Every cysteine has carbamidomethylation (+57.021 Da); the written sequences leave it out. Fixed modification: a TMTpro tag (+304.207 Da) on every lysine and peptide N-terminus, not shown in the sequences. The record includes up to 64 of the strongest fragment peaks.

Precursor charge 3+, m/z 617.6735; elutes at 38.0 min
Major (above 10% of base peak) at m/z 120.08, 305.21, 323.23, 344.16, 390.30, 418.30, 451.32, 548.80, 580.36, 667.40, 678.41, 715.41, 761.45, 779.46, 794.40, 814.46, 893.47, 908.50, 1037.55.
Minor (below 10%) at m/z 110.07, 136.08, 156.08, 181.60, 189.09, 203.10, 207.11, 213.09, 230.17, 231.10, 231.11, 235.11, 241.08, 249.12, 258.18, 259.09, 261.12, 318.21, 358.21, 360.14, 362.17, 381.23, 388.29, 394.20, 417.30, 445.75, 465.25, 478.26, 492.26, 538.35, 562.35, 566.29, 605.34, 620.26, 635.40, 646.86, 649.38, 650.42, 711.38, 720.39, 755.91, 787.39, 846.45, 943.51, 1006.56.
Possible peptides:
1. IPYTEEFSEK - 99%
Error: +1.5 ppm | Explained intensity: 69% | Bond coverage: 8 of 9 | From protein: SEC23-interacting protein (Sec23ip, Q6NZC7) | Taxon: Mus musculus | Order not fixed by the main ion series: P2-Y3
Annotated peaks: b1 (418.30), y1 (451.32), y3 (667.40), imm(F) (120.08), y2 (580.36), b3 (678.41), a1 (390.30), b5 (908.50), b6 (1037.55), b4-H2O (761.45), intact tag (305.21), b4 (779.46), int. PYT-H2O (344.16), y4 (814.46), int. TE (231.10), y2-H2O (562.35), int. EE (259.09), a3 (650.42), y3-H2O (649.38), int. TEE (360.14), int. TE-CO (203.10), int. EE-H2O (241.08), y5 (943.51), int. TE-H2O (213.09), imm(Y) (136.08), int. PYTEE (620.26), int. PYT (362.17), int. FS (235.11), int. FS-CO (207.11), int. PY (261.12)

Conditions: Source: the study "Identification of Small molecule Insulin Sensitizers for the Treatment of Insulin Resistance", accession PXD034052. Source organism: Mus musculus. Sample conditions: multiplex: pooled TMTpro-16plex channels of mixed experimental conditions. Protein digestion was performed with trypsin. The mass spectrometer used was Orbitrap Eclipse, with HCD as the fragmentation method.